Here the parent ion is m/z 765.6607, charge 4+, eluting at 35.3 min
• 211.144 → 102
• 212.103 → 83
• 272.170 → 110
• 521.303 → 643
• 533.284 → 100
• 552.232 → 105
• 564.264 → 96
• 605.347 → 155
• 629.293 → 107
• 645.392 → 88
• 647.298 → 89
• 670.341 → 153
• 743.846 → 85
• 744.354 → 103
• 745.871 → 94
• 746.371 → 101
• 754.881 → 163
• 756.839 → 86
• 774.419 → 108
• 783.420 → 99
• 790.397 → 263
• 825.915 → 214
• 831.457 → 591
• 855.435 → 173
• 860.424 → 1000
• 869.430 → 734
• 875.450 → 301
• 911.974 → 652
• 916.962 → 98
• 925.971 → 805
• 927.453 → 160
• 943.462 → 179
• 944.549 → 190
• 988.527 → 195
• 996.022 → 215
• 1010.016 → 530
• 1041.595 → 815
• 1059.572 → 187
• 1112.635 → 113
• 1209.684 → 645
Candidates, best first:
1. TAAGRPTEREPGSPTAASLPAPLGESLQAVK - highly likely
Precursor mass error: +2.9 ppm; Share of listed intensity explained: 68%; Cleavages seen: 10 of 30; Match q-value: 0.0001; Organism: Toxoplasma gondii; Observed mass: 3058.614 Da; Order taken from the database: T1-T15, G24-E25, S26-K31
Matched peaks:
• 211.144 → 102 [internal LP]
• 212.103 → 83 [unknown]
• 272.170 → 110 [unknown]
• 521.303 → 643 [y10++]
• 533.284 → 100 [unknown]
• 552.232 → 105 [unknown]
• 564.264 → 96 [unknown]
• 605.347 → 155 [y12++]
• 629.293 → 107 [unknown]
• 645.392 → 88 [y6+]
• 647.298 → 89 [unknown]
• 670.341 → 153 [unknown]
• 743.846 → 85 [unknown]
• 744.354 → 103 [unknown]
• 745.871 → 94 [b15-H2O++]
• 746.371 → 101 [b15-NH3++]
• 754.881 → 163 [b15++]
• 756.839 → 86 [unknown]
• 774.419 → 108 [unknown]
• 783.420 → 99 [unknown]
• 790.397 → 263 [b16++]
• 825.915 → 214 [b17++]
• 831.457 → 591 [y8+]
• 855.435 → 173 [unknown]
• 860.424 → 1000 [b18-H2O++]
• 869.430 → 734 [b18++]
• 875.450 → 301 [unknown]
• 911.974 → 652 [unknown]
• 916.962 → 98 [b19-H2O++]
• 925.971 → 805 [b19++]
• 927.453 → 160 [unknown]
• 943.462 → 179 [unknown]
• 944.549 → 190 [y9+]
• 988.527 → 195 [unknown]
• 996.022 → 215 [unknown]
• 1010.016 → 530 [b21++]
• 1041.595 → 815 [y10+]
• 1059.572 → 187 [unknown]
• 1112.635 → 113 [y11+]
• 1209.684 → 645 [y12+]

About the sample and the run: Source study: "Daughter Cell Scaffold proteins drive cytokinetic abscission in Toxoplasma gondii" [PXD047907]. Sample from Toxoplasma gondii GT1. The protease used was trypsin. The instrument used was Q Exactive.